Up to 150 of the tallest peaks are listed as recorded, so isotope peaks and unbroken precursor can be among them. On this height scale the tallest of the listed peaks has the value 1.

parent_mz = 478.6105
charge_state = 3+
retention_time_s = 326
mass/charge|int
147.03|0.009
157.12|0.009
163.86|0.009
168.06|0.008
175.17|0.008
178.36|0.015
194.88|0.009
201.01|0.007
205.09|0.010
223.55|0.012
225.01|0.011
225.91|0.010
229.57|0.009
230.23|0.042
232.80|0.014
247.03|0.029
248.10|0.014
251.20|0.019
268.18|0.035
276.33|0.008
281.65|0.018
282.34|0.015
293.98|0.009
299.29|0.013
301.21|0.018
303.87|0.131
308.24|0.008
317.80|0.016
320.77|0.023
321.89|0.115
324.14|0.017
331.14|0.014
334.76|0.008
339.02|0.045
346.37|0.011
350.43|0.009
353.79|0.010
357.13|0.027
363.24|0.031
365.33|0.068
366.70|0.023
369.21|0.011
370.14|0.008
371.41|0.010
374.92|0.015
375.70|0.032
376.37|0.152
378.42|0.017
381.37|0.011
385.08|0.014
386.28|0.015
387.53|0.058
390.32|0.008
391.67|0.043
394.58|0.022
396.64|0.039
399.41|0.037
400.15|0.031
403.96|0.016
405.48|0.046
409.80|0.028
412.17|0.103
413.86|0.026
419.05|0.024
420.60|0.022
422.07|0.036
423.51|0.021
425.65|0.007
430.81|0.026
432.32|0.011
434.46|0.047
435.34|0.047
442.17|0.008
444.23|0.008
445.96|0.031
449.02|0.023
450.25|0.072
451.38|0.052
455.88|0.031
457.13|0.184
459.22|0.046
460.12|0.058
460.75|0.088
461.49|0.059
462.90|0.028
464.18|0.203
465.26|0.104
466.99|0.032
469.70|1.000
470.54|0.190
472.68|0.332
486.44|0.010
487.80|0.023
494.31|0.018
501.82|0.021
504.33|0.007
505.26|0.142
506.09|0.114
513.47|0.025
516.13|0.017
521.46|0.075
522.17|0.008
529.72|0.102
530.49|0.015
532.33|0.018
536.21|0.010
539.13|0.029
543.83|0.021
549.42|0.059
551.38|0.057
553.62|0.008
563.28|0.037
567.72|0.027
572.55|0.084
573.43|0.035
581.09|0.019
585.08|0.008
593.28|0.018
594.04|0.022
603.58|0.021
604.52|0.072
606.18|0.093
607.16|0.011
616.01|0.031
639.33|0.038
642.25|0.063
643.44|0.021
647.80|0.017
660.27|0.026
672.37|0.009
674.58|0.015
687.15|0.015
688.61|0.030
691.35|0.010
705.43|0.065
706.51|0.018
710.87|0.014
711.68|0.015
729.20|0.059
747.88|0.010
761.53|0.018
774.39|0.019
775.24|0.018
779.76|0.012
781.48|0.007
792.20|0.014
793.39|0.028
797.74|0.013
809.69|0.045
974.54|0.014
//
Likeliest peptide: RQHLAVSHEK[TMT6plex] [99%]
PTMs: a TMT 6/10/11-plex tag on K10; Calculated monoisotopic mass: 1432.8102 Da; Error: -0.4 ppm; Matched intensity: 22%; Backbone bonds with an ion: 7 of 9; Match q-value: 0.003; Residues the ladder does not order: Q2-H3, L4-A5
Peak identities:
* 376.37 = y1
* 505.26 = y2
* 642.25 = y3
* 321.89 = y3++
* 729.20 = y4
* 639.33 = y9++
* 422.07 = b3
* 606.18 = b5
* 303.87 = b5++
* 705.43 = b6
* 529.72 = b9++
* 472.68 = precursor-H2O+++
* 607.16 = b5 isotope
* 643.44 = y3 isotope
* 706.51 = b6 isotope

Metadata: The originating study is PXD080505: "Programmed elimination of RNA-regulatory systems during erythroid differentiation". Organisms in this study: Homo sapiens and Mus musculus. The protein sample was treated with trypsin for digestion. Ions fragmented via CID. Expect fragment mass errors of up to 0.5 m/z.